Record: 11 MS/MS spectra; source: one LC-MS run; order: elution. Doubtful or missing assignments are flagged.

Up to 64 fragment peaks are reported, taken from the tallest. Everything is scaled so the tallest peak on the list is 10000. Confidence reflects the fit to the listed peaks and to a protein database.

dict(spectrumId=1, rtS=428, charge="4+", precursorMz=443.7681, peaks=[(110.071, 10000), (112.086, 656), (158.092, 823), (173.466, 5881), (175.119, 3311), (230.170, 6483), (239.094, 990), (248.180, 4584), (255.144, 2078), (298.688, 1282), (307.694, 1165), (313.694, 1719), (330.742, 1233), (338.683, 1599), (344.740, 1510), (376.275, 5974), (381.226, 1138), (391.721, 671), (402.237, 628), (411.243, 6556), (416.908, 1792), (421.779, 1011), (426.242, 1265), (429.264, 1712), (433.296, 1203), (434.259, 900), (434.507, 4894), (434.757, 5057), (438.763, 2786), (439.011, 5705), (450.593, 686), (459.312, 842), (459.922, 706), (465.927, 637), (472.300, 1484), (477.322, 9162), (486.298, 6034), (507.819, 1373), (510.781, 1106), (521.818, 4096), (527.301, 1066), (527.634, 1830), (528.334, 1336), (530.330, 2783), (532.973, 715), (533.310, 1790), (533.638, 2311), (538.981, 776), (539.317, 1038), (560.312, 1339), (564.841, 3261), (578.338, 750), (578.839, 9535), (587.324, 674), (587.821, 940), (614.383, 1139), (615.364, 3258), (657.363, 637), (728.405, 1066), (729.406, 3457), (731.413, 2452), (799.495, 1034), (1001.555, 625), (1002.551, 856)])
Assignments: 110.071 is immonium H, 230.170 is tag ion, 298.688 is y3-H2O^2, 307.694 is y3^2, 344.740 is b2^2, 376.275 is y1, 391.721 is y5-NH3^2, 421.779 is b4^2, 438.763 is parent-H2O^4, 439.011 is parent-NH3^4, 459.312 is y2-H2O, 477.322 is y2, 486.298 is b5^2, 521.818 is b6^2, 578.839 is b7^2, 614.383 is y3
Best hit: [TMT6plex]-TK[TMT6plex]PGEANHTK[TMT6plex] picked at isotope +2 - 99%

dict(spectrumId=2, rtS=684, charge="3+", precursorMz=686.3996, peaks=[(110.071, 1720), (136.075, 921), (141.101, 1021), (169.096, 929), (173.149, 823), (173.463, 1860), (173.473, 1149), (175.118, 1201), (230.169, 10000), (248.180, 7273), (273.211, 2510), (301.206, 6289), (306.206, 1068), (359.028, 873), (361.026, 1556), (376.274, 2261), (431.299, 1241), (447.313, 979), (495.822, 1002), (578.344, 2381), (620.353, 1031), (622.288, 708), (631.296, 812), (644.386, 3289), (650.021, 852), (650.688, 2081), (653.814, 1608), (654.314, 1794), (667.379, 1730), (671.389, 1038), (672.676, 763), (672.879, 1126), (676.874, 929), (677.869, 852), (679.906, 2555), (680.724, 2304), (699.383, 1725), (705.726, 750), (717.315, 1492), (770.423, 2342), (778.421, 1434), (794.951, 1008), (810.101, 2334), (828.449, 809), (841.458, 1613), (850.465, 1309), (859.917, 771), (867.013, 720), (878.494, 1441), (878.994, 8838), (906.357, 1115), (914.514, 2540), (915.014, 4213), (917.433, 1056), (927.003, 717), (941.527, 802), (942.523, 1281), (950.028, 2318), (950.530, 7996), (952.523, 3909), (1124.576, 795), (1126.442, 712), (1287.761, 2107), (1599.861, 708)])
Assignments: 230.169 is tag ion, 273.211 is a1, 301.206 is b1, 376.274 is y1, 644.386 is y7^2, 671.389 is y8-NH3^2, 679.906 is y8^2, 680.724 is parent-NH3^3, 699.383 is b5, 770.423 is b6, 794.951 is y10^2, 841.458 is b12^2, 878.994 is y12^2, 1124.576 is b9, 1287.761 is y7
Best hit: [TMT6plex]-APATEAPAE[Carbamidomethyl]EAK[TMT6plex]K[TMT6plex] - 40%; alternatively [TMT6plex]-APATEAPAEE[Carbamidomethyl]AK[TMT6plex]K[TMT6plex] - 25%; alternatively none of these - 35%
Localization is not certain.

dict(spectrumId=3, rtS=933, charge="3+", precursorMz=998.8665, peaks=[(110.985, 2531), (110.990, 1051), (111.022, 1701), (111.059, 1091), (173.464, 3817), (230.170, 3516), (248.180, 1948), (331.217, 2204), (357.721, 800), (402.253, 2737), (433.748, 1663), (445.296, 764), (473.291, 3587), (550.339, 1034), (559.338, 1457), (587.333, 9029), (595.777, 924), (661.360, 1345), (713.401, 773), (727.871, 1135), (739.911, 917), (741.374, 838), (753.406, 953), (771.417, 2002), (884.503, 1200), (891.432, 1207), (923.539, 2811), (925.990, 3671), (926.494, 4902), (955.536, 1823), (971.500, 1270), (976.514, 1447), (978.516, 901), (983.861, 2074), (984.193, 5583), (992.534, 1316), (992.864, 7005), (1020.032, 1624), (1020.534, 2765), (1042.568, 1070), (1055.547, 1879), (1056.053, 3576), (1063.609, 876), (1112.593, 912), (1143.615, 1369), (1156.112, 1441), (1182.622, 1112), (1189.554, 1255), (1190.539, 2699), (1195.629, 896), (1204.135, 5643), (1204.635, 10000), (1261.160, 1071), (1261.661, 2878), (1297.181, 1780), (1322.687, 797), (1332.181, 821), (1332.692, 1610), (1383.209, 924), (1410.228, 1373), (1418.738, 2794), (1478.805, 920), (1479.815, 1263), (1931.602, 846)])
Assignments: 230.170 is tag ion, 331.217 is b1, 402.253 is b2, 445.296 is a3, 473.291 is b3, 550.339 is y3, 559.338 is a4, 587.333 is b4, 713.401 is y4, 739.911 is y11^2, 753.406 is b6-H2O, 771.417 is b6, 884.503 is b7, 923.539 is y6, 925.990 is y15^2, 926.494 is y15^2 isotope, 955.536 is b8, 976.514 is y16^2, 992.534 is parent-H2O^3, 992.864 is parent-NH3^3, 1020.032 is y17^2, 1020.534 is y17^2 isotope, 1042.568 is b9, 1055.547 is y18^2, 1056.053 is y18^2 isotope, 1143.615 is b10, 1195.629 is y21-NH3^2, 1204.135 is y21^2, 1204.635 is y21^2 isotope, 1261.160 is y22^2, 1261.661 is y22^2 isotope, 1332.181 is y24^2, 1332.692 is y24^2 isotope, 1478.805 is y11, 1479.815 is y11 isotope
Best hit: [TMT6plex]-TAANPSLASTPSSTPTNSRPLYSSK[TMT6plex] picked at isotope +1 - 99%

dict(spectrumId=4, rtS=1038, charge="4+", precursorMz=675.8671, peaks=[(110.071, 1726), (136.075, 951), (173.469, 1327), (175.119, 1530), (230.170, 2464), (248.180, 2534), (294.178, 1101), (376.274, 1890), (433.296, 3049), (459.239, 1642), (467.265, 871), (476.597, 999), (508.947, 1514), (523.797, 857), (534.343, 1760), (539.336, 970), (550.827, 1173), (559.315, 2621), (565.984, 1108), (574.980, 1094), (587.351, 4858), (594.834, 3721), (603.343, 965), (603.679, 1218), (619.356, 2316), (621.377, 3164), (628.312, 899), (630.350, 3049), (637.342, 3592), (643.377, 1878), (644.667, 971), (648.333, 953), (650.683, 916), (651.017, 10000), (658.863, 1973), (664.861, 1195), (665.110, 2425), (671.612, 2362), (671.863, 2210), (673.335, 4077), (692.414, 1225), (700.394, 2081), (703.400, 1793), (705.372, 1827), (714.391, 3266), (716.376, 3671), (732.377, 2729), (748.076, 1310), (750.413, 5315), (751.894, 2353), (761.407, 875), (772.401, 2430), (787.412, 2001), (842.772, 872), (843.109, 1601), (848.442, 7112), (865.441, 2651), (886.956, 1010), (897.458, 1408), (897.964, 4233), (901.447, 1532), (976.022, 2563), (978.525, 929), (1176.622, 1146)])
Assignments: nothing assigned
Best hit: unassigned

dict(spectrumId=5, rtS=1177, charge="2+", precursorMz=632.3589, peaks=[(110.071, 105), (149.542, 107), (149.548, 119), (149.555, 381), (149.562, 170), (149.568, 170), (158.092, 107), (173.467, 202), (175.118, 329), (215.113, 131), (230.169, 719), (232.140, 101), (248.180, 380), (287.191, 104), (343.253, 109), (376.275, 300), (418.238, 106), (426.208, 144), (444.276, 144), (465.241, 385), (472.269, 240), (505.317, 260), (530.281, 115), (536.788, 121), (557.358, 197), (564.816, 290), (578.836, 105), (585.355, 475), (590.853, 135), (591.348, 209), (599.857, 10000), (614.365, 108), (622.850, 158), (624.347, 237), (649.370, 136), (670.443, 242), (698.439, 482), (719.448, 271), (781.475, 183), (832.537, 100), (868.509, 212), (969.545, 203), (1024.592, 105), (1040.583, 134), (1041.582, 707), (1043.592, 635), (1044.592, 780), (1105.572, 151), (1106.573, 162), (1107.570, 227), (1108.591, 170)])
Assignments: 158.092 is y1-NH3, 175.118 is y1, 215.113 is y2-NH3, 230.169 is tag ion, 232.140 is y2, 287.191 is b1, 418.238 is y4, 444.276 is a3, 472.269 is b3, 557.358 is a4, 585.355 is b4, 599.857 is parent-CH4SO^2, 614.365 is y6-CH4SO, 622.850 is parent-H2O^2, 670.443 is a5, 698.439 is b5, 781.475 is b6-CH4SO, 868.509 is b7-CH4SO, 1024.592 is b9-CH4SO
Best hit: [TMT6plex]-GANLLM[Oxidation]SVGR picked at isotope +1 - 90%

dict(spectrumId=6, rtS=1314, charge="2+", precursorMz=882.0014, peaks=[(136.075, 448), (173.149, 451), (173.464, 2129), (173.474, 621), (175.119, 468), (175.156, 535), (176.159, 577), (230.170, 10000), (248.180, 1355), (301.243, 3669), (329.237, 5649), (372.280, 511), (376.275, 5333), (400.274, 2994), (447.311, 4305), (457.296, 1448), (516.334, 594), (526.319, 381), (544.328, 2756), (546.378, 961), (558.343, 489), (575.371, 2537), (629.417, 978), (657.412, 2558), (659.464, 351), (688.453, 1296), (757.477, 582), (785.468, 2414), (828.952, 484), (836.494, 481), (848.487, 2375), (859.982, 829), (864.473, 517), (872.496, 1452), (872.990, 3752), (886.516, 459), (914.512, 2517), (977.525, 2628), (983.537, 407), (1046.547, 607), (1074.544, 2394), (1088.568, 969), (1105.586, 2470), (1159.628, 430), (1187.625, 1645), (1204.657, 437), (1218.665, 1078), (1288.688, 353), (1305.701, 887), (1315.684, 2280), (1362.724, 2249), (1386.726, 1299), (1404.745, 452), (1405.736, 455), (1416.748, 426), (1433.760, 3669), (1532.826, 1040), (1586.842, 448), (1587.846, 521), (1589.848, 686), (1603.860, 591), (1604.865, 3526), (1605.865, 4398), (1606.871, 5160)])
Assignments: 230.170 is tag ion, 301.243 is a1, 329.237 is b1, 372.280 is a2, 376.275 is y1, 400.274 is b2, 447.311 is y2, 457.296 is b3, 516.334 is a4, 526.319 is b4-H2O, 544.328 is b4, 558.343 is y3-NH3, 575.371 is y3, 629.417 is a5, 657.412 is b5, 688.453 is y4, 757.477 is a6, 785.468 is b6, 848.487 is y5, 872.496 is parent-H2O^2, 872.990 is parent-NH3^2, 886.516 is a7, 914.512 is b7, 977.525 is y6, 1046.547 is a8, 1074.544 is b8, 1105.586 is y7, 1159.628 is a9, 1187.625 is b9, 1218.665 is y8, 1305.701 is y9, 1315.684 is b10, 1362.724 is y10, 1386.726 is b11, 1433.760 is y11
Best hit: [TMT6plex]-VAGSLQEC[Carbamidomethyl]LQAK[TMT6plex] picked at isotope +1 - 99%

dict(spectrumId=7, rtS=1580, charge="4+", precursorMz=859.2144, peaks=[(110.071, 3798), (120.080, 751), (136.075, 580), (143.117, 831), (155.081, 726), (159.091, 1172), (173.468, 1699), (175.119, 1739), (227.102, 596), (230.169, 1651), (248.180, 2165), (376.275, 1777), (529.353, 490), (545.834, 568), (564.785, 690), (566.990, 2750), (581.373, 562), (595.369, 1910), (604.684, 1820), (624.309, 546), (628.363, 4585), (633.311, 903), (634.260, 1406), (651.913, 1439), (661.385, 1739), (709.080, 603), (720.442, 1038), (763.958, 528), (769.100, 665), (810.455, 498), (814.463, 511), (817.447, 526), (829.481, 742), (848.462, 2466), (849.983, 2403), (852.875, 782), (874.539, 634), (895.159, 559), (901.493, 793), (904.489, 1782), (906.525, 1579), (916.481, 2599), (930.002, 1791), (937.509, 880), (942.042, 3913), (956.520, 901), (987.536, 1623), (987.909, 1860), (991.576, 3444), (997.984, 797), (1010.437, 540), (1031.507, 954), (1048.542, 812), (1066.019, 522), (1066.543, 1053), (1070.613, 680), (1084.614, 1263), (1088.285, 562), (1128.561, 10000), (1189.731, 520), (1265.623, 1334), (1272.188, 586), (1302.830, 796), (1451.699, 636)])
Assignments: 110.071 is immonium H, 120.080 is immonium F, 159.091 is immonium W, 175.119 is y1, 230.169 is tag ion, 545.834 is b6^2, 564.785 is y10^2, 566.990 is b12^3, 595.369 is b7^2, 604.684 is b13^3, 624.309 is y11-H2O^2, 628.363 is b14^3, 633.311 is y11^2, 651.913 is b8^2, 661.385 is b15^3, 720.442 is b9^2, 763.958 is b10^2, 769.100 is b17^3, 849.983 is b12^2, 906.525 is b13^2, 916.481 is y8, 942.042 is b14^2, 991.576 is b15^2, 1031.507 is y9, 1066.019 is y19^2, 1084.614 is b16^2, 1128.561 is y10, 1189.731 is b7, 1265.623 is y11, 1451.699 is y12
Best hit: [TMT6plex]-K[TMT6plex]LFEGGVLHSGDLAVWHPDGSIQIQDR picked at isotope +1 - 99%

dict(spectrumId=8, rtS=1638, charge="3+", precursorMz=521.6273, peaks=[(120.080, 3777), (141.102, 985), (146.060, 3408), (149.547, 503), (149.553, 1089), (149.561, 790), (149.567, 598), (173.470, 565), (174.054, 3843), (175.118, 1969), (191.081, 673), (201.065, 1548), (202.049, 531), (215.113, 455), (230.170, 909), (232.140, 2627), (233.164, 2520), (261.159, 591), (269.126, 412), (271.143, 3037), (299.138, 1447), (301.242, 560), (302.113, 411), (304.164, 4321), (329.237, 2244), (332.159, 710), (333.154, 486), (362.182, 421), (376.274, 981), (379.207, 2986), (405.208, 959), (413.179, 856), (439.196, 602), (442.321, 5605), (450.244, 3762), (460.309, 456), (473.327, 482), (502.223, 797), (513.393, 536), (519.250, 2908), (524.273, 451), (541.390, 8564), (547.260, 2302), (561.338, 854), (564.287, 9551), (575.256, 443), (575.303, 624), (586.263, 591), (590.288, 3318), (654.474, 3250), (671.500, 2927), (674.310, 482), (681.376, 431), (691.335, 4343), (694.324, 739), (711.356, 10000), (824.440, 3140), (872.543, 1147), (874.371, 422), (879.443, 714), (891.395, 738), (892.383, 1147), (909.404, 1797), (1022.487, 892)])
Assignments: 175.118 is y1, 230.170 is tag ion, 301.242 is a1, 304.164 is y2, 329.237 is b1, 405.208 is y3, 442.321 is b2, 502.223 is y4-NH3, 513.393 is a3, 519.250 is y4, 541.390 is b3, 590.288 is y5, 654.474 is b4, 674.310 is y6-NH3, 691.335 is y6, 872.543 is b5, 891.395 is y7-H2O, 892.383 is y7-NH3, 909.404 is y7, 1022.487 is y8
Best hit: [TMT6plex]-VIVLW[Dioxidation]TANTER - 90%

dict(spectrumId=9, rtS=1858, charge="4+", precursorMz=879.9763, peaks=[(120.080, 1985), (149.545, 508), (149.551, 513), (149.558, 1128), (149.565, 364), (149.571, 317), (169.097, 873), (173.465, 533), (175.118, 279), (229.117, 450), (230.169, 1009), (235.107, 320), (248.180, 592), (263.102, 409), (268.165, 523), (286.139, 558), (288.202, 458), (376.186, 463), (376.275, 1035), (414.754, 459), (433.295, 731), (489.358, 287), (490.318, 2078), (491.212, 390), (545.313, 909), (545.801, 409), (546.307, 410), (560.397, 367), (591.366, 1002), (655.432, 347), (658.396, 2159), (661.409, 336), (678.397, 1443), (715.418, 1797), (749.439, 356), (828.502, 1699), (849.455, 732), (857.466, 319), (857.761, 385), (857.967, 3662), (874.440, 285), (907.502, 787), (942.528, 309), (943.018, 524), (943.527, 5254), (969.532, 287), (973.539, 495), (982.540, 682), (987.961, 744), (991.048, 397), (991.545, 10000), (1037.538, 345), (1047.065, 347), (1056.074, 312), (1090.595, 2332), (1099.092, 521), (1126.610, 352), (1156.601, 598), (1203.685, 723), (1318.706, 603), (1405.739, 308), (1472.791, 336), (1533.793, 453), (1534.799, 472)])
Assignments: 120.080 is immonium F, 169.097 is int(PA), 229.117 is int(LD), 230.169 is tag ion, 235.107 is int(DF-CO), 263.102 is int(DF), 268.165 is int(PAV), 286.139 is int(GLD), 376.186 is int(LDF), 376.275 is y1, 433.295 is y2, 490.318 is y3, 491.212 is int(DFLD), 545.313 is b3, 591.366 is y4, 658.396 is b4, 678.397 is y5, 715.418 is b5, 749.439 is y6, 828.502 is b6, 849.455 is y16-NH3^2, 857.967 is y16^2, 907.502 is y8, 943.018 is y18^2, 943.527 is b7, 982.540 is y19-H2O^2, 991.545 is y19^2, 1047.065 is y20-NH3^2, 1090.595 is b8, 1099.092 is y21^2, 1156.601 is y22^2, 1203.685 is b9, 1318.706 is b10, 1405.739 is b11, 1533.793 is b12, 1534.799 is b12 isotope
Best hit: [TMT6plex]-DSLLGLDFLDSQPAVPPRPASTTGTASTGGK[TMT6plex] picked at isotope +2 - 99%

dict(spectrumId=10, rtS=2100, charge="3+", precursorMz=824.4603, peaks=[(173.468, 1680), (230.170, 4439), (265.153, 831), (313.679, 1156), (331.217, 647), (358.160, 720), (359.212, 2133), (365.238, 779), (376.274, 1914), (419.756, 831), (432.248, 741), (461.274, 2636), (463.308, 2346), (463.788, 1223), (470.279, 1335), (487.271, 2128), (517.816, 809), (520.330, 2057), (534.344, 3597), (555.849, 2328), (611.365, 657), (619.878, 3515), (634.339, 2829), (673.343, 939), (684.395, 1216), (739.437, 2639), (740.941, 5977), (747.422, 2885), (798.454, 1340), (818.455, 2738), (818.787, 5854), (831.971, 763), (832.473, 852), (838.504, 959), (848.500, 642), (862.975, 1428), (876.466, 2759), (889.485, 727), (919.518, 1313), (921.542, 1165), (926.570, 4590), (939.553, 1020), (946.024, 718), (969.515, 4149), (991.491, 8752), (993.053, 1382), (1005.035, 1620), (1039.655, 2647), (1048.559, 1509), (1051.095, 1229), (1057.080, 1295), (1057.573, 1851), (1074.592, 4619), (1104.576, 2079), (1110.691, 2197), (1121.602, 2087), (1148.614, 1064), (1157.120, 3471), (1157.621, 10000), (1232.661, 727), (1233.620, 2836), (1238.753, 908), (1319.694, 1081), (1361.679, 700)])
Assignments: 230.170 is tag ion, 432.248 is b2, 739.437 is b5, 818.455 is parent-NH3^3, 818.787 is parent-NH3^3 isotope, 838.504 is b6, 848.500 is y7, 921.542 is b7-H2O, 939.553 is b7, 1057.573 is y9-NH3, 1074.592 is y9, 1232.661 is y11, 1319.694 is y12
Best hit: [TMT6plex]-MAPPLVTLVSSAPEVQYVALR picked at isotope +1 - 90%

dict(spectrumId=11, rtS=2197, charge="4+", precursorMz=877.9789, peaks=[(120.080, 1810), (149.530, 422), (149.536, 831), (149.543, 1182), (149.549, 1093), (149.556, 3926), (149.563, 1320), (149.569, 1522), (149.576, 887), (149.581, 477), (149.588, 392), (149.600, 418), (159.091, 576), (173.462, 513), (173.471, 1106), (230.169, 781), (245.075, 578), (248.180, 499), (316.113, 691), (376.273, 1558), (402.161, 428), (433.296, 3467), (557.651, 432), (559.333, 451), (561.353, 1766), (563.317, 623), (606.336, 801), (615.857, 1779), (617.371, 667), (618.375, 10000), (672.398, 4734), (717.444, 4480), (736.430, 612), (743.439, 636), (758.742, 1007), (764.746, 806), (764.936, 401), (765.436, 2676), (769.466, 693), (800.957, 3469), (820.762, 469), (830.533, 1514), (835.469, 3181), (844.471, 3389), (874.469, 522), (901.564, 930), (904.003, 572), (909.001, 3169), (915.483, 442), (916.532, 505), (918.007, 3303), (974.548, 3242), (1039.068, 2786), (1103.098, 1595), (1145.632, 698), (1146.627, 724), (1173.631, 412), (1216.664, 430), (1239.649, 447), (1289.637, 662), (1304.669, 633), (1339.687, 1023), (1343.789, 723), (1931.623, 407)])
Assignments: 120.080 is immonium F, 159.091 is immonium W, 230.169 is tag ion, 245.075 is int(DE), 316.113 is int(ADE), 376.273 is y1, 402.161 is int(QSAD), 433.296 is y2, 561.353 is y3, 615.857 is b7^2, 618.375 is y4, 672.398 is b8^2, 717.444 is y5, 765.436 is b9^2, 800.957 is b10^2, 830.533 is y6, 835.469 is b11-H2O^2, 844.471 is b11^2, 901.564 is y7, 909.001 is b12-H2O^2, 918.007 is b12^2, 974.548 is b13^2, 1039.068 is b14^2, 1103.098 is b15^2, 1145.632 is y9, 1146.627 is y9 isotope, 1216.664 is y10, 1239.649 is b18^2, 1339.687 is b20^2, 1343.789 is b8
Best hit: [TMT6plex]-EK[TMT6plex]ESLANLWASFLEQSADEALVGQGK[TMT6plex] picked at isotope +1 - 98%

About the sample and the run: Sample source (organism): Thermochaetoides thermophila. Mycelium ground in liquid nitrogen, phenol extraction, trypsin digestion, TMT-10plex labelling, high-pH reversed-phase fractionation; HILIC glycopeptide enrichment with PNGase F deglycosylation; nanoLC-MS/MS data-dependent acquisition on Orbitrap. Proteins were subjected to digestion with trypsin. The peptide ions were fragmented by HCD; the mass spectrometer was Q Exactive Plus.